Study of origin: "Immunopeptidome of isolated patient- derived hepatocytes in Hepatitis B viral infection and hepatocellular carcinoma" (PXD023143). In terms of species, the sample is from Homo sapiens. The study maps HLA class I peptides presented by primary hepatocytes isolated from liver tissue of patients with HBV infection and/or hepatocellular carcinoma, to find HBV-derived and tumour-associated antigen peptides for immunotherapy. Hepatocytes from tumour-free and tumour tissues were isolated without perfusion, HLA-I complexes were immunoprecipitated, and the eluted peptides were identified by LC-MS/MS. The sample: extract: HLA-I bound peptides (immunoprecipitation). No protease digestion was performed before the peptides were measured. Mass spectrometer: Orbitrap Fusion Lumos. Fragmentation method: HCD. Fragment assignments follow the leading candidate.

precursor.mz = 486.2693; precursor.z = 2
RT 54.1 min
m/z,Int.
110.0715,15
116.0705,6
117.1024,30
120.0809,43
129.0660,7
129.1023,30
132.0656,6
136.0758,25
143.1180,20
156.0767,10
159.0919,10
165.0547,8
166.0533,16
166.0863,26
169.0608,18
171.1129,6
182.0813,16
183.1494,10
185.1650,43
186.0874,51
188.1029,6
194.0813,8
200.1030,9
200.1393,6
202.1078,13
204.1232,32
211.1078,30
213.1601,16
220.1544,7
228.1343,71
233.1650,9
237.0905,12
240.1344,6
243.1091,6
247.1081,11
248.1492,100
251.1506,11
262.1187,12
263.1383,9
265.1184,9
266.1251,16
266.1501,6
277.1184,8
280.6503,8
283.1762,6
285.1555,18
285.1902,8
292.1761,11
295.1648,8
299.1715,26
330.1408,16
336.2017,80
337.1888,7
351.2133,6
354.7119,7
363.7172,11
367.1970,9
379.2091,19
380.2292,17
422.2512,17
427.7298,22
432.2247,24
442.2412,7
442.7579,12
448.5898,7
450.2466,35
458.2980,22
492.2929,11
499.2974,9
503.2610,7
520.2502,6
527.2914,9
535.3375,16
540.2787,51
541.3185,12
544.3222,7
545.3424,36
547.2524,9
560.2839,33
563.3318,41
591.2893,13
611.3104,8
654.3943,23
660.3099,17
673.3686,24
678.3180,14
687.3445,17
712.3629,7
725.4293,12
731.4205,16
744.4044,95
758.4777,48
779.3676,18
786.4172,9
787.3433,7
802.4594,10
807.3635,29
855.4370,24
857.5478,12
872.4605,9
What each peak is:
  744.4044 y7
  228.1343 b2
  560.2839 y5
  211.1078 b2-17
  299.1715 b3
  136.0758 immonium Y
  673.3686 y6
  432.2247 y3
  855.4370 y8-17
  379.2091 int. LGAH
  266.1251 int. GAH
  182.0813 y1
  110.0715 immonium H
  872.4605 y8
  295.1648 y2
  337.1888 y6^2
  503.2610 y4
  200.1393 a2
ID: VQALGAHLY [confident]
Calculated monoisotopic mass: 970.5236 Da; Explained intensity: 24%; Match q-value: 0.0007; Protein match: C-1-tetrahydrofolate synthase, cytoplasmic (MTHFD1, P11586); Taxon: Homo sapiens; Observed mass: 970.524 Da; Order not shown by the fragments: none
Further peaks fit a co-eluting peptide: GERALKAWSVARL/3 at m/z 486.28, with b5 527.2914, y5 545.3424, y6 731.4205, y7 802.4594